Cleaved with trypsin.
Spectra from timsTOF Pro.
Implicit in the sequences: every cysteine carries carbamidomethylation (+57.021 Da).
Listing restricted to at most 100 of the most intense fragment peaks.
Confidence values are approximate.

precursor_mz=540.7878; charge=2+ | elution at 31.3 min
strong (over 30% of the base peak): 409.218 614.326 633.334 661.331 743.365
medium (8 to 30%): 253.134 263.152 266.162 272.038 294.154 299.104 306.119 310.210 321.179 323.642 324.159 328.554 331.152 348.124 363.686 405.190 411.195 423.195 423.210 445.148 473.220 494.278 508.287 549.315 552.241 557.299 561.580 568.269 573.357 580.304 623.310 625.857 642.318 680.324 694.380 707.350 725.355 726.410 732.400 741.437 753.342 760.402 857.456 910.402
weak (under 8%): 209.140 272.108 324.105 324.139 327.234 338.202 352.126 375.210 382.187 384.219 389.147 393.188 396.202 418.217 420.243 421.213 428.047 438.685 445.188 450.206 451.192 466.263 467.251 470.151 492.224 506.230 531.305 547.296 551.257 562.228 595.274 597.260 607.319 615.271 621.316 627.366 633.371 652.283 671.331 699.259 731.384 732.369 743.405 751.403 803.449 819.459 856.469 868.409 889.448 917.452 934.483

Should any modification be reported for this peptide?
Yes. Mods: cyclisation to pyroglutamate on the N-terminus.

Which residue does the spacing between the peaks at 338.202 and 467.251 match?
Observed 129.049, residue mass 129.043, matched to glutamate (E).

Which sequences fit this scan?
(pyro)-QLLEGHVSSK
Chance of being right: 0.99

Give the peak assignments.
294.154 is internal GHV, 310.210 is a3+, 321.179 is y3+, 338.202 is b3+, 420.243 is y4+, 423.195 is internal EGHV, 467.251 is b4+, 557.299 is y5+, 614.326 is y6+, 633.334 is a6+, 661.331 is b6+, 725.355 is y7-H2O+, 732.400 is a7+, 743.365 is y7+, 760.402 is b7+, 917.452 is b9-NH3+

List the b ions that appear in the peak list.
b3, b4, b6 and b7.

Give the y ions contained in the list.
y3, y4, y5, y6 and y7.

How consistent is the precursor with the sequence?
The computed m/z is 540.7878; the error is therefore -0.1 ppm.